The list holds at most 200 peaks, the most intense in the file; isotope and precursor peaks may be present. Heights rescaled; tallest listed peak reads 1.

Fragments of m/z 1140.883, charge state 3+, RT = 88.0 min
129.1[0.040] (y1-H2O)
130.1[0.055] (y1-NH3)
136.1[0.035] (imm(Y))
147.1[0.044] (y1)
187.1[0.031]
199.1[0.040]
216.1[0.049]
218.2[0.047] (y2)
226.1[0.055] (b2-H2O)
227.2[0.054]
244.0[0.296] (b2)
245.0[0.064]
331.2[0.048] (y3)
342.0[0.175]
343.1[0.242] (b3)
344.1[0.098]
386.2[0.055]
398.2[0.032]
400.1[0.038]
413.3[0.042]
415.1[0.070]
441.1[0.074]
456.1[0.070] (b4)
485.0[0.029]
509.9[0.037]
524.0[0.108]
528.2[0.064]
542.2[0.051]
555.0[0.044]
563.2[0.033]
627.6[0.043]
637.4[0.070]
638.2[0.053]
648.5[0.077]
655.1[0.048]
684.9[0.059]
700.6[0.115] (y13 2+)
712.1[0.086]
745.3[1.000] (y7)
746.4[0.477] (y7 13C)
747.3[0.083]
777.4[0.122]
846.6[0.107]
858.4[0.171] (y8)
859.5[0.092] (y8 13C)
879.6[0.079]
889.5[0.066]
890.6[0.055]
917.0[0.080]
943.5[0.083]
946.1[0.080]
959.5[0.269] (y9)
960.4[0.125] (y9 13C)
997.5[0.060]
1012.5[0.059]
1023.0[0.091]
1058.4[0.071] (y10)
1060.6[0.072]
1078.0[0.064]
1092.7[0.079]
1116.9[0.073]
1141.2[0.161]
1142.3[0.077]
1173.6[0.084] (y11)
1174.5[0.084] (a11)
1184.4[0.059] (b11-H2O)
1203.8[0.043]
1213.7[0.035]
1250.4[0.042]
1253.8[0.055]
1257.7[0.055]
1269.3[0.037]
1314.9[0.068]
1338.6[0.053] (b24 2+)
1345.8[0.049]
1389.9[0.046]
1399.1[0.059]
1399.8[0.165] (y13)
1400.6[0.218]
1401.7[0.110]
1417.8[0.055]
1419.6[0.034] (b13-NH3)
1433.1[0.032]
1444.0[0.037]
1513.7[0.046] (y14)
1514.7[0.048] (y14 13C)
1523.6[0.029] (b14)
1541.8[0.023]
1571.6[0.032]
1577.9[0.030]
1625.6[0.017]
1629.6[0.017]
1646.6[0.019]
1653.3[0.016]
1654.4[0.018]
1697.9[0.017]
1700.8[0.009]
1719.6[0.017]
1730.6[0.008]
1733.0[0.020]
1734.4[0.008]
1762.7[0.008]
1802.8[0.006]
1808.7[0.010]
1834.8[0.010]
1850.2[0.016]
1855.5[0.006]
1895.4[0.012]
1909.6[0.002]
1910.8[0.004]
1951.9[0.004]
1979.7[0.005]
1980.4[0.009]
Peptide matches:
#1 GWVLGPNNNYSFSSQQQNPEDVTIPSTELAK (0.99)
Chemical formula: C150H226N40O52 | Share of listed intensity explained: 47% | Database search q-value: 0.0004 | Precursor neutral mass: 3419.627 Da

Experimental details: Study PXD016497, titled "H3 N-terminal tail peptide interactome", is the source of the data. This one is from Xenopus laevis. Experimental condition: material: egg extract; extract: biotinylated H3.3 N-terminal tail peptide pull-down, streptavidin beads. Protease used: trypsin. MS2 spectra: HCD, acquired on Orbitrap Fusion. Fragments were measured at unit resolution, so match them within 0.5 m/z.